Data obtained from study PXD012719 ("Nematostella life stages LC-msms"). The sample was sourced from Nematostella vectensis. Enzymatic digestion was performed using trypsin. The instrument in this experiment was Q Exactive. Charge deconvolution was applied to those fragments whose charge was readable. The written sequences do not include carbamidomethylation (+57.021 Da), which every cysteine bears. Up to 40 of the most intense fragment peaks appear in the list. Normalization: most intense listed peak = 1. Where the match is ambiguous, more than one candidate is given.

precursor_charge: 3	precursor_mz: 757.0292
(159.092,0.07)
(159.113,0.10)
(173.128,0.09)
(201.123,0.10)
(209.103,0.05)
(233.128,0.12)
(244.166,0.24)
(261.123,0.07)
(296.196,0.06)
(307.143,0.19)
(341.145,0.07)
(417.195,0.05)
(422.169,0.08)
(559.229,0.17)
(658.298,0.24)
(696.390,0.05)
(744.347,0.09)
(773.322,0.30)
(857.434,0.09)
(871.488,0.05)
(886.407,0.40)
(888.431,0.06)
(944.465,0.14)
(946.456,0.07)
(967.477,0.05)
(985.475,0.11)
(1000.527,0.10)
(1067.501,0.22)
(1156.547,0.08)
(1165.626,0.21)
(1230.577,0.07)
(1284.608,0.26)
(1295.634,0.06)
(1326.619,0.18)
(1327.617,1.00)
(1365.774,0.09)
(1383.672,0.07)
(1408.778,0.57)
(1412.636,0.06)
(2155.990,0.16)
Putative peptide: ISLFCHVSPDQVIDVHDCK
Conf.: 0.99
Modifications: only the fixed ones
Molecular formula: C98H153N27O31S2
Theoretical neutral mass: 2268.0667 Da
Precursor mass error: -0.4 ppm
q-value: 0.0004
Organism: Nematostella vectensis
Neutral mass: 2268.066 Da
Marked peaks: y7 886.41, y6 773.32, b11 1284.61, y5 658.30, y2 307.14, y4 559.23, y18 2155.99, b8 944.47, y8 985.48, b2 201.12, b7 857.43, a2 173.13, y3 422.17, b10 1156.55, b12 1383.67, internal PDQ 341.15, y12 1412.64, b3-H2O 296.20